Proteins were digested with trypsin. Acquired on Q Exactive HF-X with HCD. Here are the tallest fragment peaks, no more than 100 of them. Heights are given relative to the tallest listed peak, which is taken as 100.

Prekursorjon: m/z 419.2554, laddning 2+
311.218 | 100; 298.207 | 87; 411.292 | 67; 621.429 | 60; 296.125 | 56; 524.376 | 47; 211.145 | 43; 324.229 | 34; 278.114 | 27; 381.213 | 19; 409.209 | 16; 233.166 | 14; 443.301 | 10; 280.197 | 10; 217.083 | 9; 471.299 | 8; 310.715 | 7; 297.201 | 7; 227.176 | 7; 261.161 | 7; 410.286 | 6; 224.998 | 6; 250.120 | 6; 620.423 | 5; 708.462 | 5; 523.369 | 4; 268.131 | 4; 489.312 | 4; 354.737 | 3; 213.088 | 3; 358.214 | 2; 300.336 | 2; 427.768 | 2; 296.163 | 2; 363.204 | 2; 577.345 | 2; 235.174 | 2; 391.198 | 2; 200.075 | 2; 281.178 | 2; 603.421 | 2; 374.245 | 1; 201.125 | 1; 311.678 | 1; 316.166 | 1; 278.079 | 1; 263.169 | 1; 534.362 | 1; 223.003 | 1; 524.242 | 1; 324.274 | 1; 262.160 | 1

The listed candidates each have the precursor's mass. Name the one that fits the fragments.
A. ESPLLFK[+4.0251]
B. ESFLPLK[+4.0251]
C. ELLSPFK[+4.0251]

A

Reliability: confident, 99%
Assigned peaks: 298.21 y2 +FK[+4.0251] | 411.29 y3 +L | 524.38 y4 +L | 621.43 y5 +P | 311.22 y5++ | 708.46 y6 +S | 354.74 y6++ | 217.08 b2 +ES | 280.20 y2-H2O | 281.18 y2-NH3 | 296.13 b3-H2O | 409.21 b4-H2O | 211.15 int. PL | 227.18 int. LL | 233.17 int. LF-CO | 261.16 int. LF | 324.23 int. PLL | 374.25 int. LLF | 471.30 int. PLLF